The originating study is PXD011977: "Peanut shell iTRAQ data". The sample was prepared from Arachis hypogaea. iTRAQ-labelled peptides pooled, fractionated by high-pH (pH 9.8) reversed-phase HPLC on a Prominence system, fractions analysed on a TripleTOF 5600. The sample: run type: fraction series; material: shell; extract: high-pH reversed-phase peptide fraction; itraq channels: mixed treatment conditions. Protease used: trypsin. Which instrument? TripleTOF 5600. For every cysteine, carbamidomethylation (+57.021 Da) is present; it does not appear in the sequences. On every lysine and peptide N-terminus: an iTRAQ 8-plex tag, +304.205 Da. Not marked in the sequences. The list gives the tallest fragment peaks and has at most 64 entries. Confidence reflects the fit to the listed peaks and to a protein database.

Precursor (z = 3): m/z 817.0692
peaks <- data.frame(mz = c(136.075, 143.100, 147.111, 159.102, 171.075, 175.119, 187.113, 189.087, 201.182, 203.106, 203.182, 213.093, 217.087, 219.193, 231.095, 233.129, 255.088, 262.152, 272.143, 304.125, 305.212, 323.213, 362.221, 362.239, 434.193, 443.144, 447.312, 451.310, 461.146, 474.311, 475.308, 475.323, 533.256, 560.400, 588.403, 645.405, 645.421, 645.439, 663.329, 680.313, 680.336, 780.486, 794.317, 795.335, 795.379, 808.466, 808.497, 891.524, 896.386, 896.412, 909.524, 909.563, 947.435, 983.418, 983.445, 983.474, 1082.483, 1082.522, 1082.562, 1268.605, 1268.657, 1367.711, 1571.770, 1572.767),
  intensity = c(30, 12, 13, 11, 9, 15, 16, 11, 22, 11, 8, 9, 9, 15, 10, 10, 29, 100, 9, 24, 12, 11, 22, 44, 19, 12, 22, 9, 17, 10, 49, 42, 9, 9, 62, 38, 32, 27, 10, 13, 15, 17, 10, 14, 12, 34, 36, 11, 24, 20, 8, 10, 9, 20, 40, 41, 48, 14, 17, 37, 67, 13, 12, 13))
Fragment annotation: y1 175.119 | y2 262.152 | y4 434.193 | y6 680.336 | y7 795.379 | y8 896.412 | y9 983.445 | y10 1082.522 | b1 362.239 | b2 475.323 | b3 588.403 | b4 645.421 | b5 808.497 | b6 909.524 | b10 1367.711 | y10-17^2 533.256 | b6-18 891.524 | a3 560.400 | immonium Y 136.075 | cleaved tag 305.212
Proposed peptides:
* GILGYTEDDVVSTDFVGDSR	almost certain
Elemental formula: C99[13C]7H165N26[15N]O39; Theoretical neutral mass: 2448.1963 Da; Precursor error: -4.3 ppm; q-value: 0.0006; Order not fixed by the main ion series: E7-V10, F15-V16, G17-D18